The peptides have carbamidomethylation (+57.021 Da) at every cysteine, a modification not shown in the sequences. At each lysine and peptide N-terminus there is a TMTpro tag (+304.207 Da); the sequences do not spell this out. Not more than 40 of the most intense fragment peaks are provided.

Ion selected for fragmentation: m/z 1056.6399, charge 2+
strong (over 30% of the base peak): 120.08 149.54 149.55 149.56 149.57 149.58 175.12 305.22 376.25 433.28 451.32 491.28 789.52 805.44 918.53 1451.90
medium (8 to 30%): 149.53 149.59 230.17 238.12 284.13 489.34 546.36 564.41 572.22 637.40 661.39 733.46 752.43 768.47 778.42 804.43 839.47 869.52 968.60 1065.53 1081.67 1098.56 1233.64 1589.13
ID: QLDSGLLLVTGPLVINR [0.99]
Monoisotopic mass: 2111.2639 Da
Error: +0.6 ppm
Cleavages seen: 10 of 16
Measured neutral mass: 2111.265 Da
Residues whose order the peaks leave open: S4-G5, G11-N16
What each peak is: y14 = 1451.90; b1 = 433.28; b6 = 918.53; b5 = 805.44; intact tag = 305.22; y1 = 175.12; b3 = 661.39; b2 = 546.36; y10 = 1081.67; y9 = 968.60; y7 = 768.47; y8 = 869.52

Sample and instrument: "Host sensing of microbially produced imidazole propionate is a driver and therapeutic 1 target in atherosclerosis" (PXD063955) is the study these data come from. The sample is from Mus musculus. The study tests whether the microbial metabolite imidazole propionate (ImP) drives atherosclerosis through the imidazoline-1 receptor in myeloid cells. Mouse bone marrow-derived macrophages and embryonic fibroblasts were treated in vitro with or without ImP (10 µM), with or without the receptor antagonist AGN192403, for 3 h, then analysed by proteomics and phosphoproteomics. The peptides come from proteins digested with trypsin. The instrument was Orbitrap Fusion, and the fragmentation method was HCD.